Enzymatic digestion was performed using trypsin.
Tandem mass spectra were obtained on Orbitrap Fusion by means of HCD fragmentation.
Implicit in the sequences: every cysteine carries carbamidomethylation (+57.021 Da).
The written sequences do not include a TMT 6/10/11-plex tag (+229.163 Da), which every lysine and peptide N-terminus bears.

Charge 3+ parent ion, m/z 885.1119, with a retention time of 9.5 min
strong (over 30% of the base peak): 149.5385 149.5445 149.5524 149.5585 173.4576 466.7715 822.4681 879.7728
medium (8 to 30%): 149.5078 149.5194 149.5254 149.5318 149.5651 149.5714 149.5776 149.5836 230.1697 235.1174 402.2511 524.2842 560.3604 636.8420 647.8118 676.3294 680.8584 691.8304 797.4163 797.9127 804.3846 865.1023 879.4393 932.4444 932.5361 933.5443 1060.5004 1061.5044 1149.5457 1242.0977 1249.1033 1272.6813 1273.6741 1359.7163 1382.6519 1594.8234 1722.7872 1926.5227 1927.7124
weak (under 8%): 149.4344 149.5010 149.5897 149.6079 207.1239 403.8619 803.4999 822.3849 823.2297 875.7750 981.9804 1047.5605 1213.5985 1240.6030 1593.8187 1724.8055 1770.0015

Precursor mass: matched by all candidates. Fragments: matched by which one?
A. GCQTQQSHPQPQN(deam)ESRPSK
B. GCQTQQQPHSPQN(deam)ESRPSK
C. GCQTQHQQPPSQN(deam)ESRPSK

B, namely GCQTQQQPHSPQN(deam)ESRPSK.

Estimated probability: 99%
What each peak is:
| m/z | ion |
|---|---|
| 560.36 | y3+ |
| 803.50 | y5+ |
| 402.25 | y5++ |
| 932.54 | y6+ |
| 466.77 | y6++ |
| 1047.56 | y7+ |
| 524.28 | y7++ |
| 1272.68 | y9+ |
| 636.84 | y9++ |
| 1359.72 | y10+ |
| 1593.82 | y12+ |
| 797.42 | y12++ |
| 676.33 | b4+ |
| 804.38 | b5+ |
| 932.44 | b6+ |
| 1060.50 | b7+ |
| 647.81 | b9++ |
| 879.44 | precursor-NH3+++ |
| 230.17 | intact tag |
| 797.91 | y12++ M+1 |
| 1061.50 | b7+ M+1 |
| 1273.67 | y9+ M+1 |
| 1594.82 | y12+ M+1 |